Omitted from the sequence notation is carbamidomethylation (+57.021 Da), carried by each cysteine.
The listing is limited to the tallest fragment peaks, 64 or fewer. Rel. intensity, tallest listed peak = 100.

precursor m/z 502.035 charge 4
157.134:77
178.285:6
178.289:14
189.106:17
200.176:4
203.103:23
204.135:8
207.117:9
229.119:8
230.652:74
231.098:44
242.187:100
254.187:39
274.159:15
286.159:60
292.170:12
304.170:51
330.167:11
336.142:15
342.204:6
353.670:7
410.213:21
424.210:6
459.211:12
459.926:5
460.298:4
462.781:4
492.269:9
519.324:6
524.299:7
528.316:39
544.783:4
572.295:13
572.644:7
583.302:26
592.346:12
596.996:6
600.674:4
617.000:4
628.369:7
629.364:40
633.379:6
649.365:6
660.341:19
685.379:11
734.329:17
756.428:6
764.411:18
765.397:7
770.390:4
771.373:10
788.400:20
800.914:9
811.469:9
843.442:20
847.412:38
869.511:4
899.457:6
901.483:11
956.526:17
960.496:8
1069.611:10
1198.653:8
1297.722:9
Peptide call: DTLLQLLFTFGVEPNIGK
Estimated probability: 90%
Competing matches: none found
PTMs: none
Chemical formula: C94H149N21O27
Theoretical neutral mass: 2004.0932 Da
Bond coverage: 4 of 17
Observed mass: 2004.111 Da
Peak identities:
157.134:77 = unknown
178.285:6 = unknown
178.289:14 = unknown
189.106:17 = unknown
200.176:4 = unknown
203.103:23 = unknown
204.135:8 = y2
207.117:9 = unknown
229.119:8 = unknown
230.652:74 = unknown
231.098:44 = unknown
242.187:100 = unknown
254.187:39 = unknown
274.159:15 = unknown
286.159:60 = unknown
292.170:12 = unknown
304.170:51 = unknown
330.167:11 = b3
336.142:15 = unknown
342.204:6 = unknown
353.670:7 = unknown
410.213:21 = unknown
424.210:6 = unknown
459.211:12 = unknown
459.926:5 = unknown
460.298:4 = unknown
462.781:4 = unknown
492.269:9 = unknown
519.324:6 = unknown
524.299:7 = unknown
528.316:39 = y5
544.783:4 = unknown
572.295:13 = unknown
572.644:7 = unknown
583.302:26 = unknown
592.346:12 = unknown
596.996:6 = unknown
600.674:4 = unknown
617.000:4 = unknown
628.369:7 = unknown
629.364:40 = unknown
633.379:6 = unknown
649.365:6 = unknown
660.341:19 = unknown
685.379:11 = unknown
734.329:17 = unknown
756.428:6 = y7
764.411:18 = unknown
765.397:7 = unknown
770.390:4 = unknown
771.373:10 = unknown
788.400:20 = unknown
800.914:9 = unknown
811.469:9 = unknown
843.442:20 = unknown
847.412:38 = unknown
869.511:4 = unknown
899.457:6 = unknown
901.483:11 = unknown
956.526:17 = unknown
960.496:8 = unknown
1069.611:10 = unknown
1198.653:8 = unknown
1297.722:9 = unknown

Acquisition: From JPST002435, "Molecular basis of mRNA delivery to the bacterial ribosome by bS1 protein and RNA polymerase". The sample derives from Escherichia coli. Conditions of this sample: fraction: peptide SEC fraction 8. The proteins had been digested by trypsin. Fragmentation was carried out by HCD, with Orbitrap Fusion Lumos as the instrument.